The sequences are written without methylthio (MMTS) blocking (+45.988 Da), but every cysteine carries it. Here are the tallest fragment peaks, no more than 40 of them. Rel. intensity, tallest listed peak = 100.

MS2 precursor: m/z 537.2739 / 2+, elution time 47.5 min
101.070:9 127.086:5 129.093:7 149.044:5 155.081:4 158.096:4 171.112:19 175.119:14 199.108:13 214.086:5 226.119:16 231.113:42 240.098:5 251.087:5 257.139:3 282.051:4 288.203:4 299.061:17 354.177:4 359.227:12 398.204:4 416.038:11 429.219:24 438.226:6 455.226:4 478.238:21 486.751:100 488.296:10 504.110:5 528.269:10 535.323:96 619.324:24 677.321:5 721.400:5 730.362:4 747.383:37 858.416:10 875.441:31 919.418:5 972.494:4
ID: TPQQMEAIR (0.99)
Formula: C44H76N14O15S
Precursor mass error: -0.3 ppm
Intensity explained: 58%
Cleavages seen: 6 of 8
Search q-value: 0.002
From protein: Annexin (HPBE_LOCUS16847, A0A3P8E4E5)
Order taken from the database: M5-A7
Assigned peaks:
101.070 9 imm(Q)
127.086 5 ?
129.093 7 ?
149.044 5 ?
155.081 4 ?
158.096 4 ?
171.112 19 a2
175.119 14 y1
199.108 13 b2
214.086 5 ?
226.119 16 int. PQ
231.113 42 ?
240.098 5 ?
251.087 5 ?
257.139 3 ?
282.051 4 ?
288.203 4 y2
299.061 17 ?
354.177 4 int. PQQ
359.227 12 ?
398.204 4 ?
416.038 11 ?
429.219 24 y7-H2O 2+
438.226 6 y7 2+
455.226 4 b4
478.238 21 y8-NH3 2+
486.751 100 y8 2+
488.296 10 ?
504.110 5 ?
528.269 10 prec-H2O 2+
535.323 96 ?
619.324 24 y5
677.321 5 ?
721.400 5 ?
730.362 4 y6-NH3
747.383 37 y6
858.416 10 y7-NH3
875.441 31 y7
919.418 5 ?
972.494 4 y8

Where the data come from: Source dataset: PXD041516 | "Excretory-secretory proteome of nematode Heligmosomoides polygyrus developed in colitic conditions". Sample: Heligmosomoides polygyrus bakeri. Digestion: trypsin. The mass spectrometer used for acquisition was LTQ Orbitrap Elite.